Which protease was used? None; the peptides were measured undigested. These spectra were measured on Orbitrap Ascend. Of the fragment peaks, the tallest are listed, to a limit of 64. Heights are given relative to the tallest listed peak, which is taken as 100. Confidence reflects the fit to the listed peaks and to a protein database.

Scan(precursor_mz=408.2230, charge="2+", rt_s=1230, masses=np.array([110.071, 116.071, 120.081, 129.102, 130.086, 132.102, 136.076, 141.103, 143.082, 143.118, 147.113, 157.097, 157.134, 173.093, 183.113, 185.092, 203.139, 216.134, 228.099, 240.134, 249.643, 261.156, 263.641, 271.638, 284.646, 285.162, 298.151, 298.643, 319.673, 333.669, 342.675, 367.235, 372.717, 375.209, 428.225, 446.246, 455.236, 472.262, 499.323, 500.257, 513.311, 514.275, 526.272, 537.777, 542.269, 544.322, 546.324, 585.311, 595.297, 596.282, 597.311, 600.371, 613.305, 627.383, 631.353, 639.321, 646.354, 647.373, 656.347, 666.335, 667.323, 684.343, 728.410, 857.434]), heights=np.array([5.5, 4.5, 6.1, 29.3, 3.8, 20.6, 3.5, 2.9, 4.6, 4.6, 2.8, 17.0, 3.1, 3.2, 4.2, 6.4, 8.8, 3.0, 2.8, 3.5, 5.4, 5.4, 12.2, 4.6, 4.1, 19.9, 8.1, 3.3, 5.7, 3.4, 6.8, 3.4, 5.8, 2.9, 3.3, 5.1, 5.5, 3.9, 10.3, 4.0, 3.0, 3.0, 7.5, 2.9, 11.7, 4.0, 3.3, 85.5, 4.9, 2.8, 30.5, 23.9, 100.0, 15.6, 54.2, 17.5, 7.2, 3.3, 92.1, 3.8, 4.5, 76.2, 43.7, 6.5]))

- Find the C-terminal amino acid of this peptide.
  L/I, leucine or isoleucine.

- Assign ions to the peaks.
    132.102 y1 +L
  203.139 y2 +A
  544.322 y5 +RNA
  631.353 y6 +S
  728.410 y7 +P
  185.092 b2 +SP
  428.225 b4 +SR
  542.269 b5 +N
  271.638 b5(2+)
  613.305 b6 +A
  684.343 b7 +A
  342.675 b7(2+)
  595.297 b6-18
  596.282 b6-17
  298.151 b6-18(2+)
  298.643 b6-17(2+)
  666.335 b7-18
  667.323 b7-17
  333.669 b7-18(2+)
  157.097 a2
  514.275 a5
  585.311 a6
  656.347 a7
  143.082 int. AA
  455.236 int. PSRN
  526.272 int. PSRNA
  597.311 int. PSRNAA

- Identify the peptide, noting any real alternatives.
  SPSRNAAL - 99%

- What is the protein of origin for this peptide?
  Partitioning defective 3 homolog (PARD3, Q8TEW0), residues 728 to 735.